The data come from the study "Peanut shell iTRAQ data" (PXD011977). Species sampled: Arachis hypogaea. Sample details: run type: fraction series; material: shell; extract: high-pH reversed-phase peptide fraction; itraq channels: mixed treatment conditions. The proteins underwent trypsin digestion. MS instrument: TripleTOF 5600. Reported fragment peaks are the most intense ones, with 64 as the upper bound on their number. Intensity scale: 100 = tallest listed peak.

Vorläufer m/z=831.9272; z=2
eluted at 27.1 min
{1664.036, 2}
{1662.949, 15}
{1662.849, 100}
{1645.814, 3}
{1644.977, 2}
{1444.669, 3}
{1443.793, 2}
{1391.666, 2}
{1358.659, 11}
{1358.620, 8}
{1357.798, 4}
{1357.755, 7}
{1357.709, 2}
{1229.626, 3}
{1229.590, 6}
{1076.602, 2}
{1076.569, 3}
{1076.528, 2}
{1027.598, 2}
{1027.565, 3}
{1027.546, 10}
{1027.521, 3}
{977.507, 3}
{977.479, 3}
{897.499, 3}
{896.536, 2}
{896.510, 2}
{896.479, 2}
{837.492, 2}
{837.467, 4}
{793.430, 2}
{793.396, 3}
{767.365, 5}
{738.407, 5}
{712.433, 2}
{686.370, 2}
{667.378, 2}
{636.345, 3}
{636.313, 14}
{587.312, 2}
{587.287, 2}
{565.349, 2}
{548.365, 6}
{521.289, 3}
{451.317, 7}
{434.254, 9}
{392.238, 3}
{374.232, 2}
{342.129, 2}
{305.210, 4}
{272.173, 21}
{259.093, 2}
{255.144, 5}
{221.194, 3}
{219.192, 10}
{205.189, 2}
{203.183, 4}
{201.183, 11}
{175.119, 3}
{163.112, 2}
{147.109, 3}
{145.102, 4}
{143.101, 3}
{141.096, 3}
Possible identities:
- (+304.21)-ESDMPIVWEPR [0.99]
Modifications: an iTRAQ 8-plex tag on the N-terminus; Calculated mass: 1661.8390 Da; Intensity explained: 51%; Bonds covered: 8 of 10; Neutral mass: 1661.840 Da
Assignments:
{1664.036, 2} (unknown)
{1662.949, 15} (unknown)
{1662.849, 100} (p)
{1645.814, 3} (unknown)
{1644.977, 2} (unknown)
{1444.669, 3} (unknown)
{1443.793, 2} (unknown)
{1391.666, 2} (b9)
{1358.659, 11} (unknown)
{1358.620, 8} (unknown)
{1357.798, 4} (unknown)
{1357.755, 7} (unknown)
{1357.709, 2} (unknown)
{1229.626, 3} (unknown)
{1229.590, 6} (y10)
{1076.602, 2} (unknown)
{1076.569, 3} (b7)
{1076.528, 2} (unknown)
{1027.598, 2} (unknown)
{1027.565, 3} (unknown)
{1027.546, 10} (y8)
{1027.521, 3} (unknown)
{977.507, 3} (unknown)
{977.479, 3} (b6)
{897.499, 3} (unknown)
{896.536, 2} (unknown)
{896.510, 2} (y7)
{896.479, 2} (unknown)
{837.492, 2} (unknown)
{837.467, 4} (unknown)
{793.430, 2} (unknown)
{793.396, 3} (unknown)
{767.365, 5} (b4)
{738.407, 5} (unknown)
{712.433, 2} (unknown)
{686.370, 2} (y5)
{667.378, 2} (unknown)
{636.345, 3} (unknown)
{636.313, 14} (b3)
{587.312, 2} (unknown)
{587.287, 2} (y4)
{565.349, 2} (unknown)
{548.365, 6} (unknown)
{521.289, 3} (b2)
{451.317, 7} (unknown)
{434.254, 9} (b1)
{392.238, 3} (unknown)
{374.232, 2} (unknown)
{342.129, 2} (unknown)
{305.210, 4} (unknown)
{272.173, 21} (y2)
{259.093, 2} (unknown)
{255.144, 5} (y2-NH3)
{221.194, 3} (unknown)
{219.192, 10} (unknown)
{205.189, 2} (unknown)
{203.183, 4} (unknown)
{201.183, 11} (unknown)
{175.119, 3} (y1)
{163.112, 2} (unknown)
{147.109, 3} (unknown)
{145.102, 4} (unknown)
{143.101, 3} (unknown)
{141.096, 3} (unknown)